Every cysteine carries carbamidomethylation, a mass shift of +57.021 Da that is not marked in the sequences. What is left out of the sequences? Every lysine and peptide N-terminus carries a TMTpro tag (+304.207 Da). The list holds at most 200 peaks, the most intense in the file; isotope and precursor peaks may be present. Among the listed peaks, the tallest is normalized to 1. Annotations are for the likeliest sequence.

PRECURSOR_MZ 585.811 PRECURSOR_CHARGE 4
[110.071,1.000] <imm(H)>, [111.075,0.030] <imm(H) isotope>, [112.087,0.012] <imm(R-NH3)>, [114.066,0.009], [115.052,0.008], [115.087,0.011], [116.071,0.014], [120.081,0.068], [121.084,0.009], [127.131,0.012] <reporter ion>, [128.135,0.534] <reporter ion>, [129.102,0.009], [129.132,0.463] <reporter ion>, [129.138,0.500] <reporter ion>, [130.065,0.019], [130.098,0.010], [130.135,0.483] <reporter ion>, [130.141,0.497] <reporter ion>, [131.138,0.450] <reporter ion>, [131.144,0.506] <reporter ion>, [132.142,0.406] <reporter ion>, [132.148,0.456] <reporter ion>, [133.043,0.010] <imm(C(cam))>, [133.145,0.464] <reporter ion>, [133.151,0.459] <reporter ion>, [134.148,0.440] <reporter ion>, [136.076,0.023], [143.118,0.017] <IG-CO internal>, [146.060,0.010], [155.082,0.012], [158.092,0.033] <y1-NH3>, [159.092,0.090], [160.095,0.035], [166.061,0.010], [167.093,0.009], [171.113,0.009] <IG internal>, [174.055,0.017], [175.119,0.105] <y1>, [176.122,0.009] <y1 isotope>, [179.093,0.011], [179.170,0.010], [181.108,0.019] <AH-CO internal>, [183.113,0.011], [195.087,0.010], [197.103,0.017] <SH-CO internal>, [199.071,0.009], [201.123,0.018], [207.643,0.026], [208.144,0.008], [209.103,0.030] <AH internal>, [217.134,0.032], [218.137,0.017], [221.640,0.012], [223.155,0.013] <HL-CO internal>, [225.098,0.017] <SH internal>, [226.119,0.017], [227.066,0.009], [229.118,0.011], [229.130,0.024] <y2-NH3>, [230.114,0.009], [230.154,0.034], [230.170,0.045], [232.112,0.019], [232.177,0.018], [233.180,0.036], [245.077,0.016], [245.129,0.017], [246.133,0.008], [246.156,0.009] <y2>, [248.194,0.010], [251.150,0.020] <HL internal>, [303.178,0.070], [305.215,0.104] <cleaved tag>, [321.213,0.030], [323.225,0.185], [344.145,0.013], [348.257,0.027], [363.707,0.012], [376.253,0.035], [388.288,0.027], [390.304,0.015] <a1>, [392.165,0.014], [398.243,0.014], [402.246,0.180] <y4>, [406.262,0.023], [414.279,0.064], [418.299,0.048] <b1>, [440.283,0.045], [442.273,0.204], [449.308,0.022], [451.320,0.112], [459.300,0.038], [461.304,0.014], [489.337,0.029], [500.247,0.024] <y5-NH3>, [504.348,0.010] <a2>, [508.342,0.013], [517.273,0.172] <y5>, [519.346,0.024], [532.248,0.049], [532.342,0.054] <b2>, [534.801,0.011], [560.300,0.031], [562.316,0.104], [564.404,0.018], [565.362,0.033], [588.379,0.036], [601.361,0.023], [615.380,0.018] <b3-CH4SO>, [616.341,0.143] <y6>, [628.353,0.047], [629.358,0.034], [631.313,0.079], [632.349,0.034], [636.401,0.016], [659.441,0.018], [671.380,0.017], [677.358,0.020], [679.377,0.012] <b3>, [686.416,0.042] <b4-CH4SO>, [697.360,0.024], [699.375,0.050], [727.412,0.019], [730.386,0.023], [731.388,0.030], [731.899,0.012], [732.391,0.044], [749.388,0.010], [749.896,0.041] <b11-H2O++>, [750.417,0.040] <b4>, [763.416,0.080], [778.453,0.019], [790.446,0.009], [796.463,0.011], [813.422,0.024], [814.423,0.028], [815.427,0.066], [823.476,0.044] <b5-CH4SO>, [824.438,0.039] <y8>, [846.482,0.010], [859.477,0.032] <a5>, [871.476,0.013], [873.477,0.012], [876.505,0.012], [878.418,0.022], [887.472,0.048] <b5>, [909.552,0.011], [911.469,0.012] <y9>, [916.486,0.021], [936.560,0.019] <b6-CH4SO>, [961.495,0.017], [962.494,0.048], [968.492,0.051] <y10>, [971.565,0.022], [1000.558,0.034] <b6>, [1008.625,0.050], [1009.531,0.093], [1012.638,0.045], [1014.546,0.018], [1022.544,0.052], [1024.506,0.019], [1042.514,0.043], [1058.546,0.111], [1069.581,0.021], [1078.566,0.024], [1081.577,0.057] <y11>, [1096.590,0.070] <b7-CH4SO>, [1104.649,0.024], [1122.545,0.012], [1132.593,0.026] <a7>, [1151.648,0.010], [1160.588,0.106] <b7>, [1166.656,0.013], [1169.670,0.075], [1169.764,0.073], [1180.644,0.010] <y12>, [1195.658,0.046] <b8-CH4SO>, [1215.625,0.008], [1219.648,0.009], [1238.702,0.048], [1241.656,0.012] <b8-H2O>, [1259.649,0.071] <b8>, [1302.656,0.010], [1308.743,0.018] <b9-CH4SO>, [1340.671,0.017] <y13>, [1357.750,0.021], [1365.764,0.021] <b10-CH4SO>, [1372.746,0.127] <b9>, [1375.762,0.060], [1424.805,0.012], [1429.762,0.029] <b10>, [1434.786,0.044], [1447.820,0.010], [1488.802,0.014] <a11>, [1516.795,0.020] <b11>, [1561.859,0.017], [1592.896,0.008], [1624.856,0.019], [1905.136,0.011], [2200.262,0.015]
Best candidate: INM[+15.9949]AHLCVIGSHAVN[+0.9840]GVAR, very high
PTMs: oxidation on M3 and deamidation on N15
Chemical formula: C93[13C]7H167N29[15N]2O29S2
Calculated monoisotopic mass: 2339.2163 Da
Explained intensity: 69%
Bonds covered: 16 of 18
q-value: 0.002
Precursor neutral mass: 2339.215 Da
Residues the ladder does not order: H12-A13, G16-V17

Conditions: Sample from Rattus norvegicus. Cleavage enzyme: trypsin. Spectra from Q Exactive HF.